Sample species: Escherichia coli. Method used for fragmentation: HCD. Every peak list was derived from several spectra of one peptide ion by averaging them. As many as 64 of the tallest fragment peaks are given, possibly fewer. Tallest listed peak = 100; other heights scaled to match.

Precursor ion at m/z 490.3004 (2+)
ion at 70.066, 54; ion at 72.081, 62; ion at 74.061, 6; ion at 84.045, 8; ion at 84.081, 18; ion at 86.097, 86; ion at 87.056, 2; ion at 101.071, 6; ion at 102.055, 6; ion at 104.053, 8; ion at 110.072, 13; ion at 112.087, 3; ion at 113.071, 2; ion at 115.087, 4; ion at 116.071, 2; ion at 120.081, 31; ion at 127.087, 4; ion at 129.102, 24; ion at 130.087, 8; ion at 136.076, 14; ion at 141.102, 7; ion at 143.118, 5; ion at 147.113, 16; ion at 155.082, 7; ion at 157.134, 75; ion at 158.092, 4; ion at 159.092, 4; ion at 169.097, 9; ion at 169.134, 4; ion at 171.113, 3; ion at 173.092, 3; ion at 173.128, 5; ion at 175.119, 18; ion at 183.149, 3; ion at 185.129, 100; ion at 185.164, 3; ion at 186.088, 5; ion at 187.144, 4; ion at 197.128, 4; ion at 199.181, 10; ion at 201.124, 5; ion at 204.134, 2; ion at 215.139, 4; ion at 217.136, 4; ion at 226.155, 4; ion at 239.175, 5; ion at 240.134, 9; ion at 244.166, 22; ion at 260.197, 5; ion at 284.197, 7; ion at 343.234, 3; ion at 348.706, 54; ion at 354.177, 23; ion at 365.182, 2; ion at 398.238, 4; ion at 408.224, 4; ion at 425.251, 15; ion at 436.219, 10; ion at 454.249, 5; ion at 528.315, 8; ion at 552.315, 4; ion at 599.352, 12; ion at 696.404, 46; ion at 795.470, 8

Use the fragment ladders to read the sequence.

The precursor m/z of 490.3004 at charge 2+ translates to a neutral mass of 978.586 Da.

y series, reading in from the C-terminus, initial value water plus a proton (19.018):
y1 147.113: +128.095 = K
y2 244.166: +97.053 = P
y3 343.234: +99.068 = V
y5 528.315: +185.081 = possibly A + N, or G + Q (order not shown)
y6 599.352: +71.037 = A
y7 696.404: +97.052 = P
y8 795.470: +99.066 = V
Final y -> MH+: 184.12 = possibly A + L/I (order not shown)

b series from the N-terminal end, starting value H+ (1.007):
b2 185.129: +184.122 = possibly A + L/I (order not shown)
b3 284.197: +99.068 = V

From these steps alone: [184.122 Da]VPA[185.081 Da]VPK.

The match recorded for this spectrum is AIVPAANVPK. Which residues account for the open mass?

- AI: calculated 184.121, observed 184.122
- AN: calculated 185.080, observed 185.081
Its calculated mass is 978.586 Da, and the precursor gives 978.586.

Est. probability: 0.99
Explained peaks:
* 147.11 = y1
* 244.17 = y2
* 343.23 = y3
* 528.32 = y5
* 599.35 = y6
* 696.40 = y7
* 348.71 = y7++
* 795.47 = y8
* 398.24 = y8++
* 185.13 = b2
* 284.20 = b3
* 129.10 = y1-H2O
* 130.09 = y1-NH3
* 226.16 = y2-H2O
* 157.13 = a2
* 141.10 = int PA-CO
* 158.09 = int AN-CO
* 169.10 = int PA
* 169.13 = int VP-CO
* 186.09 = int AN
* 197.13 = int VP
* 240.13 = int PAA
* 354.18 = int PAAN
* 70.07 = P immonium
* 72.08 = V immonium
* 84.08 = K-NH3 immonium
* 86.10 = L/I immonium
* 87.06 = N immonium